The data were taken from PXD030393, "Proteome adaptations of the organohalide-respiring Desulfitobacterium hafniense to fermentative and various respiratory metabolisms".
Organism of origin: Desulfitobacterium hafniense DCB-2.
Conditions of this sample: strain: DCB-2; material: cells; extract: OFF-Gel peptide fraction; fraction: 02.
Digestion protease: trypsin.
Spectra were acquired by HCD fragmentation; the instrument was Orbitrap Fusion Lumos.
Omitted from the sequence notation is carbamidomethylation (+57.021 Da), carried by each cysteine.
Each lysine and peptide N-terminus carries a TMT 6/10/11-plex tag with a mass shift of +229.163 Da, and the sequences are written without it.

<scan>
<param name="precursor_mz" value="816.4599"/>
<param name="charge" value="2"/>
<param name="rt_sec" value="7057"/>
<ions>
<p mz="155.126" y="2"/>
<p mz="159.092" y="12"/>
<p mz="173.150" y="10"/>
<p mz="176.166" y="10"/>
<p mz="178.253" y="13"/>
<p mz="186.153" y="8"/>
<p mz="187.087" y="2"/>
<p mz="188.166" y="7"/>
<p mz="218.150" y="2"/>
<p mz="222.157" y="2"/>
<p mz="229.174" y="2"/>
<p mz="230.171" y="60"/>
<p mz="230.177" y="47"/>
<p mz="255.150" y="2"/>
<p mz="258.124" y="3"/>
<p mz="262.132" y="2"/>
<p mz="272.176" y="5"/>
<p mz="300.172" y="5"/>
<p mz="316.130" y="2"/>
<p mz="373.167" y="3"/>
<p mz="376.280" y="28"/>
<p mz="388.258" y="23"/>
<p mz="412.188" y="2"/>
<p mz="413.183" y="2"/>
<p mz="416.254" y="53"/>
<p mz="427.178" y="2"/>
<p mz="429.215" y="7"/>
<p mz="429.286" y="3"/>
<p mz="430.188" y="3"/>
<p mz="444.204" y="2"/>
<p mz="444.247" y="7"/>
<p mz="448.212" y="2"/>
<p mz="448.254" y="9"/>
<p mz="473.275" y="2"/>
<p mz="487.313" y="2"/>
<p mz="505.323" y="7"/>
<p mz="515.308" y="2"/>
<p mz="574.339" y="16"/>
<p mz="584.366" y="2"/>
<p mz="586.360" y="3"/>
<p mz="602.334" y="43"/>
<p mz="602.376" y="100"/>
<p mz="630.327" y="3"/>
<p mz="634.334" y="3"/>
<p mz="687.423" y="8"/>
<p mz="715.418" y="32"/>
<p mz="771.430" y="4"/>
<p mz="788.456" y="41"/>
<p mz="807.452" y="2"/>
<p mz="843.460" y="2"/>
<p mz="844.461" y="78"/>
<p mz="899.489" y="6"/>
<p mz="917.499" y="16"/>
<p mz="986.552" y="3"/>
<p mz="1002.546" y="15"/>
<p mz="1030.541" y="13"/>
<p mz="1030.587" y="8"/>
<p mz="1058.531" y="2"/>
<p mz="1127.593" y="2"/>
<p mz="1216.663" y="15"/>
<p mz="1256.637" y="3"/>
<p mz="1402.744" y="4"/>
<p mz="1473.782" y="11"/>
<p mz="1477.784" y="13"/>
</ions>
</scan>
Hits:
1. WWLEWPEK, 99%
Modifications: only the fixed ones; Elemental formula: C76[13C]8H116N14[15N]2O17; Calculated mass: 1630.8913 Da; Error: +8.5 ppm; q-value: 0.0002; Protein: 3-chloro-4-hydroxyphenylacetate reductive dehalogenase (cprA, P81594); Taxon: Desulfitobacterium hafniense; Order not shown by the fragments: none
Marked peaks: y1 376.280, y2 505.323, y3 602.376, y4 788.456, y5 917.499, y6 1030.587, y7 1216.663, b1 416.254, b2 602.334, b3 715.418, b4 844.461, b5 1030.541, b6 1127.593, b7 1256.637, y2-H2O 487.313, y3-H2O 584.366, y4-NH3 771.430, y5-H2O 899.489, a1 388.258, a2 574.339, a3 687.423, a5 1002.546, prec-H2O++ 807.452, int WL-CO 272.176, int WL 300.172, int EW 316.130, int EWP 413.183, int WLE 429.215, Imm-W 159.092, cleaved tag 230.171